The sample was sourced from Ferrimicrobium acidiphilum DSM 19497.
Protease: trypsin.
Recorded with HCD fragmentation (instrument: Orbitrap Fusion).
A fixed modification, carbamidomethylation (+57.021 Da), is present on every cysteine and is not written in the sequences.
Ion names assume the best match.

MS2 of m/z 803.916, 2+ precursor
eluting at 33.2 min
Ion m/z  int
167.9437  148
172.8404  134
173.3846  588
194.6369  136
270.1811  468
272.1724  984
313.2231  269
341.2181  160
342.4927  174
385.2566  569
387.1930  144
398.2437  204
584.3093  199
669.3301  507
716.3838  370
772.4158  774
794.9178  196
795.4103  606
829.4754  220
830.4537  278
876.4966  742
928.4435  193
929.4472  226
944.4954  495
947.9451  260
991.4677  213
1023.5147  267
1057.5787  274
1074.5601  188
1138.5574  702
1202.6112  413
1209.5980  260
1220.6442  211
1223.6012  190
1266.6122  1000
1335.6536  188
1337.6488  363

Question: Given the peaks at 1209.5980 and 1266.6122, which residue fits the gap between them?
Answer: Gap: 57.0142 | Match: glycine (G) | Residue mass: 57.0215

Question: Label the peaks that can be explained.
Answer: b3+ (270.1811); y2+ (272.1724); a4+ (313.2231); b4+ (341.2181); y3+ (385.2566); b5+ (398.2437); b7+ (584.3093); y13++ (669.3301); precursor-H2O++ (794.9178); precursor-NH3++ (795.4103); y8+ (876.4966); y9+ (1023.5147); y10-CH4SO+ (1074.5601); y10+ (1138.5574); y12-CH4SO+ (1202.6112); y11+ (1209.5980); y12+ (1266.6122); b14+ (1335.6536); y13+ (1337.6488)

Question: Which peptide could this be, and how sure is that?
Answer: VGLAGADM(+15.99)GSAYLLPR
Certainty: 0.99

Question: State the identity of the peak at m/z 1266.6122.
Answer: The ion observed at m/z 1266.6122 is y12+. It represents the last 12 residues (GADMGSAYLLPR), charge 1+.

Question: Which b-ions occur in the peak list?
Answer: b3, b4, b5, b7 and b14.

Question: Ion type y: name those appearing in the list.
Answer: y2, y3, y8, y9, y10, y11, y12 and y13.

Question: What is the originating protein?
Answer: 1,2-epoxyphenylacetyl-CoA isomerase (paaG2, A0A0D8FQ71), residues 151 to 166.